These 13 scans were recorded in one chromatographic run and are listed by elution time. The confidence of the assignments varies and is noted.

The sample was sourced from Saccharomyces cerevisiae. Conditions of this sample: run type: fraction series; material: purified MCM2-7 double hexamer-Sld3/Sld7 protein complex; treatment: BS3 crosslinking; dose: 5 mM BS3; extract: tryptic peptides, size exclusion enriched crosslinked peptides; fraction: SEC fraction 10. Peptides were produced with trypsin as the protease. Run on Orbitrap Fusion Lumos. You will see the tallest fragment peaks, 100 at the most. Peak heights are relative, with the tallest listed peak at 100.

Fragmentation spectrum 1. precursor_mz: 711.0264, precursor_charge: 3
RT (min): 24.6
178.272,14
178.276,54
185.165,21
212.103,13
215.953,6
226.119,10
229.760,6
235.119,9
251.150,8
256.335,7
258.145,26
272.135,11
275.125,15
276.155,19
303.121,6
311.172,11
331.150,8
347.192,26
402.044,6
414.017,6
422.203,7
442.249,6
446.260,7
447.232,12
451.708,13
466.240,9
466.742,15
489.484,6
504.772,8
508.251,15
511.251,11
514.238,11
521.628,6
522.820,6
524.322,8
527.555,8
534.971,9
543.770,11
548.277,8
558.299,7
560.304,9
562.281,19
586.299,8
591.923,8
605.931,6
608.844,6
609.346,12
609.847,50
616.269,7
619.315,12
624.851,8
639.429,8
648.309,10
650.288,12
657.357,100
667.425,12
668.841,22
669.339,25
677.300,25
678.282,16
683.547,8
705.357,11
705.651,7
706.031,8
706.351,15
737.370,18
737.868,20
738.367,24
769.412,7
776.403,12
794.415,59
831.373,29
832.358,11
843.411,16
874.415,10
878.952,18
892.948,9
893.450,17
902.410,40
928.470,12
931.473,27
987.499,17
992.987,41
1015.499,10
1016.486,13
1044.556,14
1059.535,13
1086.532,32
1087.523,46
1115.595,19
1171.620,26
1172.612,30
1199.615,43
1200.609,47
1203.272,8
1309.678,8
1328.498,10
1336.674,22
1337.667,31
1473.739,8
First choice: RDQNYPGAIAIHHPNVAEK selected as M+1 (confidence 35%) or anything else (confidence 65%)
Explained peaks:
int PGA: 226.12
y2-H2O: 258.15
b2: 272.14
y2: 276.16
int PNV: 311.17
y3: 347.19
y4: 446.26
b8^2: 451.71
y8^2: 466.24
y8^2 isotope: 466.74
b9^2: 508.25
int PNVAE: 511.25
b4: 514.24
b10^2: 543.77
y10^2: 558.30
y5: 560.30
y6: 657.36
b12^2: 668.84
b12^2 isotope: 669.34
b5: 677.30
b13^2: 737.37
b13^2 isotope: 737.87
b13^2 2nd isotope: 738.37
y7-H2O: 776.40
y7: 794.42
b7: 831.37
a8: 874.42
b8: 902.41
y8: 931.47
y18^2: 987.50
b9: 1015.50
y9: 1044.56
b10: 1086.53
y10: 1115.60
a11: 1171.62
b11: 1199.62
b11 isotope: 1200.61
b12: 1336.67
b12 isotope: 1337.67
b13: 1473.74

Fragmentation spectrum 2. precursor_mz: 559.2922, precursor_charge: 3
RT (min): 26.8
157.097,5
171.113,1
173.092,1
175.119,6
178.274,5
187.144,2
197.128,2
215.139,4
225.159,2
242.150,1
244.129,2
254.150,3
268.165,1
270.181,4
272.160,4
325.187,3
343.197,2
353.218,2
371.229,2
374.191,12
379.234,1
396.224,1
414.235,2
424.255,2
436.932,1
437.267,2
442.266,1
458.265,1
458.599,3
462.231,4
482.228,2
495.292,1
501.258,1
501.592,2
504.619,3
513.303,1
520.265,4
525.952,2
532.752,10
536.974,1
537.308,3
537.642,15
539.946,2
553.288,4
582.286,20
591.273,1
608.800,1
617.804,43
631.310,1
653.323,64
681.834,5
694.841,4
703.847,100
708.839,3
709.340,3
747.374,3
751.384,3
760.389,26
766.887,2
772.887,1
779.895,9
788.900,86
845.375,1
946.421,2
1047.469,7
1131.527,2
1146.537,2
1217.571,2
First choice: VGLTAAVTTDRETGER (confidence 99%)
Chemical formula: C68H118N22O27
Intensity explained: 86%
Stretches of unproven order: T9-D10, T13-E15
Explained peaks:
b2: 157.10
int GL: 171.11
int TA: 173.09
y1: 175.12
int LT-CO: 187.14
int LT-H2O: 197.13
int LT: 215.14
int AAV: 242.15
int TAA: 244.13
int GLT-H2O: 254.15
b3: 270.18
int GLT: 272.16
int GLTA: 343.20
b4-H2O: 353.22
b4: 371.23
y6^2: 374.19
b5-H2O: 424.26
b5: 442.27
y4: 462.23
y8^2: 482.23
b6-H2O: 495.29
b6: 513.30
y9^2: 532.75
precursor-H2O^3: 553.29
y10^2: 582.29
y5: 591.27
y11-H2O^2: 608.80
y11^2: 617.80
y12^2: 653.32
y13-H2O^2: 694.84
y13^2: 703.85
y6: 747.37
b15^2: 751.38
y14^2: 760.39
y15-H2O^2: 779.90
y15^2: 788.90
y7-NH3: 845.38
y8-NH3: 946.42
y9-NH3: 1047.47
y10-NH3: 1146.54
y11-NH3: 1217.57

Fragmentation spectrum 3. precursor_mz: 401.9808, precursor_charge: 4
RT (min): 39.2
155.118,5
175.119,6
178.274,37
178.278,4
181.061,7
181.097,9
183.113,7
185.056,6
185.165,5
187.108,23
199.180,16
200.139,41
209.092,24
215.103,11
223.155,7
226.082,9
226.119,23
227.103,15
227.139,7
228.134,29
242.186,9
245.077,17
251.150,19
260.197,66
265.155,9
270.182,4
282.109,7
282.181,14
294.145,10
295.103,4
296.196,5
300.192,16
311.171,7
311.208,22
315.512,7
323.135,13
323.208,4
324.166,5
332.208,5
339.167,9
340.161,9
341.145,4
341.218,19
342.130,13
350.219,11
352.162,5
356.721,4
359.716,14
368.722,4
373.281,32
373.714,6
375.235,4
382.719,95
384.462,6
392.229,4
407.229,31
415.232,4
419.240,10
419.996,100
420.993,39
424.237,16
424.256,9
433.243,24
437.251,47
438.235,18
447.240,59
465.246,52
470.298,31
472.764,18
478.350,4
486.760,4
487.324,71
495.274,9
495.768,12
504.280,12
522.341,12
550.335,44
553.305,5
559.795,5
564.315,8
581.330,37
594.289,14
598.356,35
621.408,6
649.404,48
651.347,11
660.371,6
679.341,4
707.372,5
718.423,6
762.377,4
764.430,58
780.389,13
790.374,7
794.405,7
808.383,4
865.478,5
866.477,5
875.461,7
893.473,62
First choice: LK[Carboxymethyl]HLVDEPQNLIK (confidence 70%) or anything else (confidence 30%)
Explained peaks:
int VD-CO: 187.11
int NL-CO: 200.14
int EP-H2O: 209.09
int VD: 215.10
int HL-CO: 223.16
int PQ: 226.12
int EP: 227.10
int NL: 228.13
y2-H2O: 242.19
int DE: 245.08
int HL: 251.15
y2: 260.20
b2-H2O: 282.18
b2: 300.19
int K[Carboxymethyl]H: 324.17
int PQN: 340.16
int NLI: 341.22
int DEP: 342.13
int HLV: 350.22
y6^2: 356.72
y3: 373.28
b6-H2O^2: 373.71
b6^2: 382.72
b3-H2O: 419.24
b3: 437.25
b7-H2O^2: 438.24
b7^2: 447.24
int HLVD: 465.25
y4-NH3: 470.30
b8-H2O^2: 486.76
y4: 487.32
b8^2: 495.77
a4: 522.34
b4: 550.34
b9^2: 559.80
y5-NH3: 598.36
a5: 621.41
b5: 649.40
b6: 764.43
a7: 865.48
a7 isotope: 866.48
b7-H2O: 875.46
b7: 893.47

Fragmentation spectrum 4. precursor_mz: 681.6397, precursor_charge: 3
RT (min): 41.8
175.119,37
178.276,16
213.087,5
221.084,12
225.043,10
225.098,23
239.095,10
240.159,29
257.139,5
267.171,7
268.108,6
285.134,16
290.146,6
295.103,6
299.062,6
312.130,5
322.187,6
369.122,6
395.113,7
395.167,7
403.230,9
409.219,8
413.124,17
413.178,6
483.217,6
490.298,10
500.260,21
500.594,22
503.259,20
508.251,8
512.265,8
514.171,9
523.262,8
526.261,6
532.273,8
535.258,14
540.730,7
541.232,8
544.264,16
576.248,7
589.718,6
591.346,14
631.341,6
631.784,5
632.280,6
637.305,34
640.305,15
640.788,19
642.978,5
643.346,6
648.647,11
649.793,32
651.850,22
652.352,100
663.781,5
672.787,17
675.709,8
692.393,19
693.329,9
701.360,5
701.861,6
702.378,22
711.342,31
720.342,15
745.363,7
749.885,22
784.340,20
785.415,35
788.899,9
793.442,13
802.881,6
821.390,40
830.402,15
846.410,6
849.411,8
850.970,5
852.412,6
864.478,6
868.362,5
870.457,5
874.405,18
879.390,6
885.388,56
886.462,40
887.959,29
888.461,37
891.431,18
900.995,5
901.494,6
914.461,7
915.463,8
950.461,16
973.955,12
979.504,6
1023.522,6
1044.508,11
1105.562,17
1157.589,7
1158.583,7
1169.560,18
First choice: FHYRDYT[Phospho]DATTTLTTR selected as M+1 (confidence 90%)
Chemical formula: C86H129N24O32P
Intensity explained: 14%
Stretches of unproven order: Y3-T7, L13-T15
Explained peaks:
y1: 175.12
a2: 257.14
b2: 285.13
b7-H3PO4^2: 483.22
y4: 490.30
b8-H3PO4^2: 540.73
b8-H3PO4^2 isotope: 541.23
b9-H3PO4^2: 576.25
b8^2: 589.72
y5: 591.35
y15^3: 632.28
precursor-H3PO4^3: 648.65
y6: 692.39
y7: 793.44
y14-H3PO4^2: 830.40
y8: 864.48
y14^2: 879.39
y9: 979.50

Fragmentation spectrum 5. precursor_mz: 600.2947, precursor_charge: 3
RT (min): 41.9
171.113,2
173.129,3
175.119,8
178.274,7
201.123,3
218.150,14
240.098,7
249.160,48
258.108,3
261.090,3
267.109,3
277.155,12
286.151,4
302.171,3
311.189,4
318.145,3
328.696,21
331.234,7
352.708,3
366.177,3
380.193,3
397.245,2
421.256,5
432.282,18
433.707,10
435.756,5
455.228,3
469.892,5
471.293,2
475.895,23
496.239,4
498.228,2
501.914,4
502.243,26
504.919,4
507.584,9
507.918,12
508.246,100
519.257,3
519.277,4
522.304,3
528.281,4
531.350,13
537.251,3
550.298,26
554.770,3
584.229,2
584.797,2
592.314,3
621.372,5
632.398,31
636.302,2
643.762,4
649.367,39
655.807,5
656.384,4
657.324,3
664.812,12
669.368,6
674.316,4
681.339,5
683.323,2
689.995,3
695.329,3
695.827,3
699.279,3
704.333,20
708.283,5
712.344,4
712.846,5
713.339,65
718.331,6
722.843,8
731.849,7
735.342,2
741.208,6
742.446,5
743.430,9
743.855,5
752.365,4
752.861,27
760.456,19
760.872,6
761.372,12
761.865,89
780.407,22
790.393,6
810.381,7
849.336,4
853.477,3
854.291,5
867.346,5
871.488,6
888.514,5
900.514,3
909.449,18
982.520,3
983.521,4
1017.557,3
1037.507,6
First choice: YLPPGYLEGEPVRER with an aluminium ion in place of three protons (+23.958 Da); the site is not settled (confidence 90%)
Explained peaks:
y1: 175.12
a2: 249.16
b2: 277.16
y2-H2O: 286.15
int PGY: 318.15
y5^2: 328.70
y7^2: 433.71
y12^3: 475.90
y8^2: 498.23
y13^3: 508.25
b5: 528.28
y9^2: 554.77
y10^2: 636.30
y11-H2O^2: 655.81
y5: 656.38
int PPGYLE: 657.32
y11^2: 664.81
y12-H2O^2: 704.33
y12^2: 713.34
y13-H2O^2: 752.86
y13^2: 761.87

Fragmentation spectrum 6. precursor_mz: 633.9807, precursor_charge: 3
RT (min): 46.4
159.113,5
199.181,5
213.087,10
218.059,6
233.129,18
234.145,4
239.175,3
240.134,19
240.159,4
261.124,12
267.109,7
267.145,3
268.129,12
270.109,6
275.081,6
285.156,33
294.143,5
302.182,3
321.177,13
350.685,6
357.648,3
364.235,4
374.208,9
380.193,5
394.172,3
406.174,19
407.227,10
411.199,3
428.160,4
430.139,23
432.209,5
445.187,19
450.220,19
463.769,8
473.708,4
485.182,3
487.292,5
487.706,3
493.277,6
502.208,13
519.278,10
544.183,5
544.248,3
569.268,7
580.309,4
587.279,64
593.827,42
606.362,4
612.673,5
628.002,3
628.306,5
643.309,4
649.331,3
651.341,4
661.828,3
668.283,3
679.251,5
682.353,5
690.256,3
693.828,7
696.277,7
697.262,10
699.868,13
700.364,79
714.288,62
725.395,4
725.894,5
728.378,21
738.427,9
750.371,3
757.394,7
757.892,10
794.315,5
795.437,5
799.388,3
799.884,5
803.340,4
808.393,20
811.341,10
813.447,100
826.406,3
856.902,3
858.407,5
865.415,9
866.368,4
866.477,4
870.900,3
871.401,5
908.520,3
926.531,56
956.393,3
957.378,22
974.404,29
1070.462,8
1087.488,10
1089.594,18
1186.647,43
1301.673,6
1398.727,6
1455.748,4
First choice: [Acetyl]-KNC[Carbamidomethyl]GPDPYIIIHESSK (confidence 90%)
Chemical formula: C83H130N22O27S
Intensity explained: 85%
Stretches of unproven order: S15-K16
Explained peaks:
int PD: 213.09
int C[Carbamidomethyl]G: 218.06
int PY-CO: 233.13
y2: 234.15
int PY: 261.12
int HE: 267.11
b2-H2O: 267.15
b2-NH3: 268.13
int GPD: 270.11
int NC[Carbamidomethyl]: 275.08
b2: 285.16
y5^2: 294.14
y3: 321.18
y6^2: 350.69
b6^2: 357.65
int IIH: 364.24
int PYI: 374.21
int IHE: 380.19
b7^2: 406.17
y7^2: 407.23
b3-NH3: 428.16
int C[Carbamidomethyl]GPD: 430.14
y4-H2O: 432.21
b3: 445.19
y4: 450.22
y8^2: 463.77
b4-NH3: 485.18
int PYII: 487.29
b8^2: 487.71
int IIHE: 493.28
b4: 502.21
b9^2: 544.25
y5-H2O: 569.27
y5: 587.28
y10^2: 593.83
precursor-NH3^3: 628.31
y11^2: 651.34
y6-H2O: 682.35
b6-H2O: 696.28
b6-NH3: 697.26
y12^2: 699.87
y6: 700.36
b6: 714.29
y13^2: 728.38
b7-NH3: 794.32
y7-H2O: 795.44
y14-H2O^2: 799.39
y14-NH3^2: 799.88
y14^2: 808.39
b7: 811.34
y7: 813.45
y15-NH3^2: 856.90
y15^2: 865.42
y8-H2O: 908.52
y8: 926.53
b8-H2O: 956.39
b8-NH3: 957.38
b8: 974.40
b9-NH3: 1070.46
b9: 1087.49
y9: 1089.59
y10: 1186.65
y11: 1301.67
y12: 1398.73
y13: 1455.75

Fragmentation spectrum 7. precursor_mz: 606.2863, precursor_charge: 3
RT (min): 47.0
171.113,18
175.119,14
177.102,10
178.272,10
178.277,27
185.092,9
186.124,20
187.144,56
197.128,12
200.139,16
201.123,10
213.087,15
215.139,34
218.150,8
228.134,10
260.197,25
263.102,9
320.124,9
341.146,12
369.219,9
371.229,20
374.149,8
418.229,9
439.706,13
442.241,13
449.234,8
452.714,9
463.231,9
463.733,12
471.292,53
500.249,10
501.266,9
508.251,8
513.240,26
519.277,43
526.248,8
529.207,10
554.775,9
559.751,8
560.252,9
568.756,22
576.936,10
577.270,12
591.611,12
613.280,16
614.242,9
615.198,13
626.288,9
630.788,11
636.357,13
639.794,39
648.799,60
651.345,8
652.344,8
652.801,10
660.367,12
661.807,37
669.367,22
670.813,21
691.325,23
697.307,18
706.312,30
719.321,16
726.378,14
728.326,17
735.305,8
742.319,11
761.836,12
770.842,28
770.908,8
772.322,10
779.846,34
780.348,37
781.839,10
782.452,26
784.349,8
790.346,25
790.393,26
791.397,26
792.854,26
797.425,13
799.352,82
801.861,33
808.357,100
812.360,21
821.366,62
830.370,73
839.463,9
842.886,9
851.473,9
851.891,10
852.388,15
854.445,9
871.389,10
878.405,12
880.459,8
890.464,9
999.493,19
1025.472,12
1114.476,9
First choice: ITFDAAEFTHRDELK with an aluminium ion in place of three protons (+23.958 Da); the site is not settled (confidence 90%)
Explained peaks:
a2: 187.14
b2-H2O: 197.13
b2: 215.14
y2: 260.20
y3-H2O: 371.23
y10-H2O^2: 626.29
y5: 660.37
y11-H2O^2: 661.81
y11^2: 670.81
y12-H2O^2: 719.32
y12^2: 728.33
y13-H2O^2: 792.85
y6: 797.43
y13^2: 801.86
y14^2: 852.39
y7-H2O: 880.46

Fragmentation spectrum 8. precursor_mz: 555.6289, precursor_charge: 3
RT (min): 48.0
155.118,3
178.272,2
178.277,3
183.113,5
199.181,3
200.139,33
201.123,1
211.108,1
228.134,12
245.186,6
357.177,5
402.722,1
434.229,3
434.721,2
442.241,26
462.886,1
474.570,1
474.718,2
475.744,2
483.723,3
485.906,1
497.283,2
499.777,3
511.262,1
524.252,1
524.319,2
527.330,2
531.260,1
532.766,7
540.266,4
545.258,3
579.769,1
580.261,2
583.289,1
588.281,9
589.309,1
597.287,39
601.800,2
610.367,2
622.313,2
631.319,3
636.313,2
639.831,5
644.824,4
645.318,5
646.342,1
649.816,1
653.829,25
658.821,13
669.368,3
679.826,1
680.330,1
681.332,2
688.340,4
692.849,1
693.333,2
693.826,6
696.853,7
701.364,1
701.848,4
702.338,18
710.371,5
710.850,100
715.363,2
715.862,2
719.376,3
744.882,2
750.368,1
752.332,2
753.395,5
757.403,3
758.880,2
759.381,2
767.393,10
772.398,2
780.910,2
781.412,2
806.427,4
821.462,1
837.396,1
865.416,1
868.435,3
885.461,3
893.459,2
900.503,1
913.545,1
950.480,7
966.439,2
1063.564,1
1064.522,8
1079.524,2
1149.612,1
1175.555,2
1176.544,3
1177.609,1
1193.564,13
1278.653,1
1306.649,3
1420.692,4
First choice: NLENGSHLRGDINIL (confidence 99%)
Chemical formula: C70H117N23O24
Intensity explained: 66%
Stretches of unproven order: N1-L2, N4-H7, G10-D11
Explained peaks:
a2: 200.14
b2-NH3: 211.11
b2: 228.13
y2: 245.19
b3: 357.18
int LRGD: 442.24
b9^2: 511.26
b10-NH3^2: 531.26
b11-H2O^2: 588.28
b11^2: 597.29
b12-H2O^2: 644.82
b12-NH3^2: 645.32
y12-NH3^2: 646.34
b12^2: 653.83
b13-H2O^2: 701.85
b13-NH3^2: 702.34
y13-H2O^2: 710.37
b13^2: 710.85
y13^2: 719.38
b7: 752.33
b14-NH3^2: 758.88
b14-NH3^2 isotope: 759.38
b14^2: 767.39
b8: 865.42
y8: 913.55
b11-H2O: 1175.56
b11-NH3: 1176.54
b11: 1193.56
a12: 1278.65
b12: 1306.65
b13: 1420.69

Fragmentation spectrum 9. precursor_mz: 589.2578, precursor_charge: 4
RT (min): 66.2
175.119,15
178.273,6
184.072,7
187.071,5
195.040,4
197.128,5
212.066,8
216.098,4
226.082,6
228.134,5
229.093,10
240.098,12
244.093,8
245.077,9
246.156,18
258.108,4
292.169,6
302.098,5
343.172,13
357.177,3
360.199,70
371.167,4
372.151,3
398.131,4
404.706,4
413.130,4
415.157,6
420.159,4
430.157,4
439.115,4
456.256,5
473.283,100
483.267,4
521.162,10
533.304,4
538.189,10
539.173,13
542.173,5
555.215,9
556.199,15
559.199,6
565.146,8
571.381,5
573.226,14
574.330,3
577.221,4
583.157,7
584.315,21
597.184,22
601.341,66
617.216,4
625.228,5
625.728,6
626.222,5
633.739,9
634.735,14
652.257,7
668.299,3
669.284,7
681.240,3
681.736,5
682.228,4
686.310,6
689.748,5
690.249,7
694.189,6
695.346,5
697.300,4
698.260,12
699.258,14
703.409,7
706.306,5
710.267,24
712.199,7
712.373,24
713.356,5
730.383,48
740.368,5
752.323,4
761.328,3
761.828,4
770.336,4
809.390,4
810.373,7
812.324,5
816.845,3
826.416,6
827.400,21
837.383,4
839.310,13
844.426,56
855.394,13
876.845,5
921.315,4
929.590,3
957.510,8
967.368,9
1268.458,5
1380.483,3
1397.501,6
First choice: NNGESAIEQGEDEINEQLNAR with an aluminium ion in place of three protons (+23.958 Da) (unlocalised) (confidence 90%)
Explained peaks:
y1: 175.12
int GE: 187.07
b2-NH3: 212.07
int NE-CO: 216.10
int NE-H2O: 226.08
int IN: 228.13
b2: 229.09
int EQ-H2O: 240.10
int NE: 244.09
int ED: 245.08
y2: 246.16
int EQ: 258.11
int GED: 302.10
y3-NH3: 343.17
int EIN: 357.18
y3: 360.20
int NEQ: 372.15
b4-NH3: 398.13
b4: 415.16
int QGED: 430.16
y4-NH3: 456.26
y4: 473.28
b6-H2O: 555.22
b6-NH3: 556.20
b6: 573.23
y5-NH3: 584.32
y5: 601.34
b7-H2O: 668.30
b7-NH3: 669.28
b7: 686.31
y6-H2O: 712.37
y6-NH3: 713.36
y6: 730.38
y7-H2O: 826.42
y7-NH3: 827.40
b8: 839.31
y7: 844.43
y8: 957.51
b9: 967.37
b12: 1268.46
b13-NH3: 1380.48
b13: 1397.50

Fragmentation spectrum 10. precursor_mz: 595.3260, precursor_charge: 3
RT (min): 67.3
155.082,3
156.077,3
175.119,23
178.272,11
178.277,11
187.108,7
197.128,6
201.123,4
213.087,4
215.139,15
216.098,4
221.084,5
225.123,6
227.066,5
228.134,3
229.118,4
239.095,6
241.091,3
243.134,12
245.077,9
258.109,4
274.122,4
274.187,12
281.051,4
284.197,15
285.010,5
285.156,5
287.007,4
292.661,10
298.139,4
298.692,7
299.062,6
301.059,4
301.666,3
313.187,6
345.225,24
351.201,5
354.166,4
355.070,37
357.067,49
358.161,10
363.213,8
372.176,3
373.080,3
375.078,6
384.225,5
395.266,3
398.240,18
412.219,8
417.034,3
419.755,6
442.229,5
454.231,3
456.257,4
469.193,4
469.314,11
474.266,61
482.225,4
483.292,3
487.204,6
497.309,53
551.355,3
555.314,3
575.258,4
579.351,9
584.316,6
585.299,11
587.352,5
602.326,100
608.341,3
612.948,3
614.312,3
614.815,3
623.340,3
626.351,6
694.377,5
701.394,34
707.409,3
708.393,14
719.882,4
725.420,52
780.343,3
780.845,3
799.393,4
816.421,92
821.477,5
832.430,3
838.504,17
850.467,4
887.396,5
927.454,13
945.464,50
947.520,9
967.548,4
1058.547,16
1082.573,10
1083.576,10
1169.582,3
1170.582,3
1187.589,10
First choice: LK[Acetyl]NVVELEDVQEAVR selected as M+1 (confidence 55%) or [Acetyl]-LKNVVELEDVQEAVR selected as M+1 (confidence 45%)
Explained peaks under the best match:
y1: 175.12
int VE-CO: 201.12
int EL-CO: 215.14
int EL-H2O: 225.12
int ED-H2O: 227.07
int VQ: 228.13
int VE: 229.12
int EL: 243.13
int ED: 245.08
int QE: 258.11
y2: 274.19
b2: 284.20
int K[Acetyl]N: 285.16
y5-H2O^2: 292.66
b5^2: 298.69
y5^2: 301.67
int NVV: 313.19
y3: 345.23
y6^2: 351.20
int ELE-H2O: 354.17
int LED: 358.16
b6^2: 363.21
int ELE: 372.18
int K[Acetyl]NV: 384.23
b3: 398.24
b7^2: 419.76
int NVVE: 442.23
y4-H2O: 456.26
a4: 469.31
y4: 474.27
int K[Acetyl]NVV: 483.29
int ELED: 487.20
b4: 497.31
b5-NH3: 579.35
y5-H2O: 584.32
y5-NH3: 585.30
y5: 602.33
y6: 701.39
b6-H2O: 707.41
b6-NH3: 708.39
b12^2: 719.88
b6: 725.42
y7-NH3: 799.39
y7: 816.42
b7-NH3: 821.48
b7: 838.50
y8-H2O: 927.45
y8: 945.46
b8: 967.55
y9: 1058.55
b9: 1082.57
b9 isotope: 1083.58
y10-H2O: 1169.58
y10-H2O isotope: 1170.58
y10: 1187.59

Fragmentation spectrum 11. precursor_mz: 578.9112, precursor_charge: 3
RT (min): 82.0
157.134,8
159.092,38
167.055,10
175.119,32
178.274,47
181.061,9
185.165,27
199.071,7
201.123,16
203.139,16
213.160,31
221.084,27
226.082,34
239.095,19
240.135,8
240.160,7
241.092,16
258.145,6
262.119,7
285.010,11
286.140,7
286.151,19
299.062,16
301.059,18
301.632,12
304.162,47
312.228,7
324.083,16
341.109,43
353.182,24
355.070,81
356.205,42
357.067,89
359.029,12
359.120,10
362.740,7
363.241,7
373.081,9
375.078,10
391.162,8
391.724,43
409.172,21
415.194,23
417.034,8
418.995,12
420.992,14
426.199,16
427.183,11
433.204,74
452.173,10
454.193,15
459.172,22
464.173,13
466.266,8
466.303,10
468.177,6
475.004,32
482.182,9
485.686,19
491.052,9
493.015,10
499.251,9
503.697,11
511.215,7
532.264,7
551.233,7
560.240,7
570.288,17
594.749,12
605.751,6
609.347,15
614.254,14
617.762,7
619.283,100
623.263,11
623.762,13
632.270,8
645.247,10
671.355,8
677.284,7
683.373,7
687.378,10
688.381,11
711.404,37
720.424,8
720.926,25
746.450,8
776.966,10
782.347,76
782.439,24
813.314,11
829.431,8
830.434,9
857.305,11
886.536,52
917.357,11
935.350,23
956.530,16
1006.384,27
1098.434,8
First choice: ENDLGSLAEYWEER plus an aluminium ion in place of three protons (+23.958 Da), site not determined (confidence 90%)
Explained peaks:
immonium W: 159.09
y1: 175.12
b2-H2O: 226.08
int LGS-H2O: 240.14
int LGS: 258.15
int DLG: 286.14
y2-H2O: 286.15
y4-NH3^2: 301.63
y2: 304.16
b3-H2O: 341.11
b3: 359.12
y3-H2O: 415.19
y3: 433.20
b4-H2O: 454.19
y6-H2O^2: 459.17
y6^2: 468.18
y7^2: 503.70
b5-H2O: 511.22
y8-H2O^2: 551.23
y8^2: 560.24
y9-H2O^2: 594.75
y4: 619.28
y10-H2O^2: 623.26
y10-H2O^2 isotope: 623.76
y10^2: 632.27
y5: 782.35
y6: 935.35
y7: 1006.38
b10-H2O: 1098.43

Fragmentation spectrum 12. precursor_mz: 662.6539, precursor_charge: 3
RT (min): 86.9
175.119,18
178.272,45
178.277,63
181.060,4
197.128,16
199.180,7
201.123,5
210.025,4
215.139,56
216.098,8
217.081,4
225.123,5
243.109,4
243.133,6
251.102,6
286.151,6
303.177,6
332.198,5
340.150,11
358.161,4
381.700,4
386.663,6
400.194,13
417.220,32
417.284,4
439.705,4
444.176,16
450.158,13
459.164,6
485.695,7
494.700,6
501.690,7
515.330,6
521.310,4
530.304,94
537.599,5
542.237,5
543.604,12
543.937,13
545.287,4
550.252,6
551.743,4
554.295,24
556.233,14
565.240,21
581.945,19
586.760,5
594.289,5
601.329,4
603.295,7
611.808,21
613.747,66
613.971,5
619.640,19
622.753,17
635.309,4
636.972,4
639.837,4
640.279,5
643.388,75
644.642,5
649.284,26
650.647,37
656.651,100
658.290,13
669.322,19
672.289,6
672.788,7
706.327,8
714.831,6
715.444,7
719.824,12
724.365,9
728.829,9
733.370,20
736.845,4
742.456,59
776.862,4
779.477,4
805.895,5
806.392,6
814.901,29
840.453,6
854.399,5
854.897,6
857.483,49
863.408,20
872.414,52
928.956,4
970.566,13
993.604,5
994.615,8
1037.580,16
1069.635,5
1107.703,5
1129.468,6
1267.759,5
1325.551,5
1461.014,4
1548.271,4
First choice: EIDYKDDVLDVILNQR with a calcium ion in place of two protons (+37.947 Da) (unlocalised) (confidence 90%)
Explained peaks:
y1: 175.12
a2: 215.14
b2-H2O: 225.12
int NQ: 243.11
b2: 243.13
y2-NH3: 286.15
y2: 303.18
b3-H2O: 340.15
b3: 358.16
y3-NH3: 400.19
y3: 417.22
b7-H2O^2: 450.16
b7^2: 459.16
y4: 530.30
y13^3: 543.60
y13^3 isotope: 543.94
b9-H2O^2: 556.23
b9^2: 565.24
y14^3: 581.95
y10-NH3^2: 603.30
y10^2: 611.81
b10-H2O^2: 613.75
y15^3: 619.64
b10^2: 622.75
y5: 643.39
precursor-H2O^3: 656.65
y11^2: 669.32
b11^2: 672.29
b11^2 isotope: 672.79
b12-H2O^2: 719.82
y12-H2O^2: 724.37
b12^2: 728.83
y12^2: 733.37
y6: 742.46
b13-NH3^2: 776.86
y13-H2O^2: 805.90
y13-NH3^2: 806.39
y13^2: 814.90
y7-NH3: 840.45
y7: 857.48
y14-H2O^2: 863.41
y14^2: 872.41
y15^2: 928.96
y8: 970.57
y9: 1069.64
b9: 1129.47
b11-H2O: 1325.55

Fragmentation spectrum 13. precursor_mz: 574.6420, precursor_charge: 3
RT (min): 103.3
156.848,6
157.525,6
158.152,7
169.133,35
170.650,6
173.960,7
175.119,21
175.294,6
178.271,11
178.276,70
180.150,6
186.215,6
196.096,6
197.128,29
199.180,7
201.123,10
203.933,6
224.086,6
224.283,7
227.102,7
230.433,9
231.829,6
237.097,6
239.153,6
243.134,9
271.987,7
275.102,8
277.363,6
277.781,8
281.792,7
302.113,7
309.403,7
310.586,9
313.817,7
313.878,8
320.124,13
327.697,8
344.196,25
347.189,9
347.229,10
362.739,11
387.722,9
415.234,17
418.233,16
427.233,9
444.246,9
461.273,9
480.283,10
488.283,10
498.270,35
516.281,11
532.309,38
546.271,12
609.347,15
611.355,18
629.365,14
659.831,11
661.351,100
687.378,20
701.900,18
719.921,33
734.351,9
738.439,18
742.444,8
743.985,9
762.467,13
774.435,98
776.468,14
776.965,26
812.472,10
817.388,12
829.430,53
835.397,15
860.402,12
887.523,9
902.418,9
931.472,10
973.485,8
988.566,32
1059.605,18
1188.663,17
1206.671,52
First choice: N[Deamidated]GFPVFATIIEANSIK (confidence 90%)
Chemical formula: C80H124N18O24
Intensity explained: 41%
Stretches of unproven order: N1-F3, P4-V5, S14-K16
Explained peaks:
b3-H2O: 302.11
b3: 320.12
int FPV: 344.20
y3: 347.23
y7^2: 387.72
int PVFA: 415.23
y4-NH3: 444.25
y4: 461.27
int PVFAT: 516.28
y5: 532.31
int PVFATI: 629.37
y6: 661.35
y13^2: 701.90
b7: 734.35
y7: 774.44
b8-H2O: 817.39
b8: 835.40
y8: 887.52
y9: 988.57
y10: 1059.61
y11-H2O: 1188.66
y11: 1206.67